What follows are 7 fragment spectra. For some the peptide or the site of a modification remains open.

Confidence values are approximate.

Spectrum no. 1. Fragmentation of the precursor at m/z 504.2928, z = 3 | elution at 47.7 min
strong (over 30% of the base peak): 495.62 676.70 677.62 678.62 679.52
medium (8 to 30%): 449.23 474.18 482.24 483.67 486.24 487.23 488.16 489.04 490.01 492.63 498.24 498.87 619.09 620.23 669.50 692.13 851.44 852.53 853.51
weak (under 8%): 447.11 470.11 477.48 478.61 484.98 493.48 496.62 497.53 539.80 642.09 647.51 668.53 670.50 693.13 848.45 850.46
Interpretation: unassigned

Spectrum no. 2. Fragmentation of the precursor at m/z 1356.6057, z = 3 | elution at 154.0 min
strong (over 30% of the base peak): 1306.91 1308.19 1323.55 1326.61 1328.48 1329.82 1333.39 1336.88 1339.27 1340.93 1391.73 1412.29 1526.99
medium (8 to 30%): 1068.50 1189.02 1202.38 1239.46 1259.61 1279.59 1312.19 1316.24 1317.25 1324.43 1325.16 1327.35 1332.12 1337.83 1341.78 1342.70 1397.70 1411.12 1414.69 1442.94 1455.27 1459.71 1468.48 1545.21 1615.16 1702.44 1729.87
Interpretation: no peptide assigned

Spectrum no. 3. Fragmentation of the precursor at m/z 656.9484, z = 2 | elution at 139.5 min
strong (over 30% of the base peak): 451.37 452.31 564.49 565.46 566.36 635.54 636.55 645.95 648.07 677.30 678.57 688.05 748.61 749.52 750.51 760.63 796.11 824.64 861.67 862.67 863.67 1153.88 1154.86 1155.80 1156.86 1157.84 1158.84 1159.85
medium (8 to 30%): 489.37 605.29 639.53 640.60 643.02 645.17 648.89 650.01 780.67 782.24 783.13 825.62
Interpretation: not identified

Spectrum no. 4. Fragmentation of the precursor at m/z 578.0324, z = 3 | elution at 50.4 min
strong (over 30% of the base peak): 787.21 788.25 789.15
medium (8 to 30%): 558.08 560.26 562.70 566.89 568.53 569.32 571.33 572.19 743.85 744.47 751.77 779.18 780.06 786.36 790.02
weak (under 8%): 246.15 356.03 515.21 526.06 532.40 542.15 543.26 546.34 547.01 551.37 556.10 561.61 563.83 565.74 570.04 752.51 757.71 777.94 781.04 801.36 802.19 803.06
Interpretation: unidentified

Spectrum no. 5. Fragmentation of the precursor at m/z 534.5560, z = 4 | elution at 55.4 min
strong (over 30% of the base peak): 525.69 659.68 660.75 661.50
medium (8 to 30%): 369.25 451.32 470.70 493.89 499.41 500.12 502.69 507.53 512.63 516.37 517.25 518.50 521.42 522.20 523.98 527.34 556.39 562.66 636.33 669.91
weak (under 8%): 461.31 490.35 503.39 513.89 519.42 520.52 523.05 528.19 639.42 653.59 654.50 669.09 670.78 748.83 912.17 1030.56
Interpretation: no confident match

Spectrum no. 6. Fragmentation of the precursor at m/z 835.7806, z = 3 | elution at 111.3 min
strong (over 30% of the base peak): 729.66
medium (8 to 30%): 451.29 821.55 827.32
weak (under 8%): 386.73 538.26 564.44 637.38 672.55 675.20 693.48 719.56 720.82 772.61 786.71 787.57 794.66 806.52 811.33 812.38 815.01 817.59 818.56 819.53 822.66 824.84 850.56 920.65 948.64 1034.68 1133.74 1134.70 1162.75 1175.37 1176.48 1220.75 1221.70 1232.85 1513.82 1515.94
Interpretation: (+304.21)-ETSLAENIWQEQPHSK(+304.21) [0.80]
Assigned peaks: 451.29 (y1); 538.26 (y2); 672.55 (y8²⁺); 772.61 (y4); 794.66 (b11-H2O²⁺); 806.52 (b5); 850.56 (y11²⁺); 1162.75 (b8)

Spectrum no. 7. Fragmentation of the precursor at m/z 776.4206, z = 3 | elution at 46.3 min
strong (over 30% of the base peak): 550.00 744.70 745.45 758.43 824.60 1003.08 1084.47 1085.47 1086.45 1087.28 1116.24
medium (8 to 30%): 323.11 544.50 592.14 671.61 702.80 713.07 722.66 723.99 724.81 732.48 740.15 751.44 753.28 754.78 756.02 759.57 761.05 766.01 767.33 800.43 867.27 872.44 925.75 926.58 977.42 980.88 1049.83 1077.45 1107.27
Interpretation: no peptide assigned

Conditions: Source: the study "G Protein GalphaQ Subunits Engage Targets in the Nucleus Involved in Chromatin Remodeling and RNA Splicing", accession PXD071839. The sample under study is from Homo sapiens. Proteolytic enzyme: trypsin. Spectra were acquired by CID fragmentation; the instrument was Orbitrap Fusion. MS2 resolution: low (0.5 m/z tolerance).